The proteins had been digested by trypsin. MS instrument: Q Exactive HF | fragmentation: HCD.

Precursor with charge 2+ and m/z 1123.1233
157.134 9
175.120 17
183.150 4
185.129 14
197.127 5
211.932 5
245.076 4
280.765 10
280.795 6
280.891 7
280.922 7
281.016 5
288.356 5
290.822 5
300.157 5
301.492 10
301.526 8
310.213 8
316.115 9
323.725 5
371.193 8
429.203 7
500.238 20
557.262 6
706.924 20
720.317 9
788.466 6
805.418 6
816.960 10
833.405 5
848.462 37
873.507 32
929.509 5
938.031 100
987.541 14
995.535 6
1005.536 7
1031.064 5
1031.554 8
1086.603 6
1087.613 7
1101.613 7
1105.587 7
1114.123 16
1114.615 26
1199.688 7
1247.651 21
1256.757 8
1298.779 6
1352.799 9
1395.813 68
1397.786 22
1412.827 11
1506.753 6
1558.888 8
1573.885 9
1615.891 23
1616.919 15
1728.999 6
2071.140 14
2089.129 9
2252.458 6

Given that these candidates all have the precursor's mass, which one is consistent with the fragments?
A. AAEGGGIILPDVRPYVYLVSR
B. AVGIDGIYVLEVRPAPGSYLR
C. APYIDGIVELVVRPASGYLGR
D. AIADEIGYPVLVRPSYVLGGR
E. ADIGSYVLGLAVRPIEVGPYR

Candidate D. The matched b and y ions number 3 for A, 3 for B, 3 for C, 17 for D and 5 for E.

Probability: 0.99
Interpreted peaks:
y1+ +R: 175.120
y8+: 848.462
y13+: 1412.827
y13++: 706.924
y14++ +Y: 788.466
y15++ +G: 816.960
y16++ +I: 873.507
y17++ +E: 938.031
y18++ +D: 995.535
y19++ +A: 1031.064
y20++ +I: 1087.613
b2+ +AI: 185.129
b4+ +AD: 371.193
b5+ +E: 500.238
b8+ +IGY: 833.405
b13+: 1397.786
b20+: 2071.140
y9-NH3+: 987.541
y10-NH3+: 1086.603
y11-NH3+: 1199.688
y12-NH3+: 1298.779
y13-NH3+: 1395.813
y14-NH3+: 1558.888
y15-NH3+: 1615.891
y16-NH3+: 1728.999
y17-NH3++: 929.509
a2+: 157.134
precursor-H2O++: 1114.123
precursor-NH3++: 1114.615
internal PV: 197.127
internal DE: 245.076
internal IAD: 300.157
internal PVL: 310.213
internal ADE: 316.115